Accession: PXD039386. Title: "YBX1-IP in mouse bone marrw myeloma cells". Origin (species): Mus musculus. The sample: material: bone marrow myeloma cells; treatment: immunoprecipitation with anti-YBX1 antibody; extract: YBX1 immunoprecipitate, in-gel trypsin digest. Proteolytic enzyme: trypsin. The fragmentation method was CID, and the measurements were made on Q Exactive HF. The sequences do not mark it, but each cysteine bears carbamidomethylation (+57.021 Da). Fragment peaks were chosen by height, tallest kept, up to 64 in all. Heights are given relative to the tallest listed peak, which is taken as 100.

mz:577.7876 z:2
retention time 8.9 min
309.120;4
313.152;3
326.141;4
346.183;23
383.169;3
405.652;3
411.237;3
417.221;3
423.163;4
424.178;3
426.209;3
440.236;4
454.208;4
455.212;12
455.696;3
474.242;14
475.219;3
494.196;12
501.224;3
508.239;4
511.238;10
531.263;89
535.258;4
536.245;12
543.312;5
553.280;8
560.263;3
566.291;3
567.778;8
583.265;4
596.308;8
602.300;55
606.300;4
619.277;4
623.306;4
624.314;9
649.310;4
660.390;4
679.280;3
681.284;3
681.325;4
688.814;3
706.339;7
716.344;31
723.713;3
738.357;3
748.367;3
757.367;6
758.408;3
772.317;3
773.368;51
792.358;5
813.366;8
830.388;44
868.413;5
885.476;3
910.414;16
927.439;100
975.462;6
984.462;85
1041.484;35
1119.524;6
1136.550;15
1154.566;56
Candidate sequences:
1. LGGPGGNAGGAGGGR	high
Calculated monoisotopic mass: 1153.5588 Da
Precursor mass error: +1.6 ppm
Cleavages seen: 11 of 14
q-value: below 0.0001
From protein: Nuclear factor of activated T-cells, cytoplasmic 4 (Nfatc4, Q8K120)
Protein positions: 95-109
Species: Mus musculus
Measured neutral mass: 1153.561 Da
Order not fixed by the main ion series: G12-R15
Interpreted peaks:
346.183	y(4)
417.221	y(5)
474.242	y(6)
531.263	y(7)
602.300	y(8)
716.344	y(9)
773.368	y(10)
830.388	y(11)
927.439	y(12)
984.462	y(13)
1041.484	y(14)
553.280	b(7)
624.314	b(8)
681.325	b(9)
738.357	b(10)
813.366	y(11)-NH3
910.414	y(12)-NH3
535.258	b(7)-H2O
536.245	b(7)-NH3
606.300	b(8)-H2O
792.358	b(11)-NH3
1154.566	parent
454.208	int PGGNAG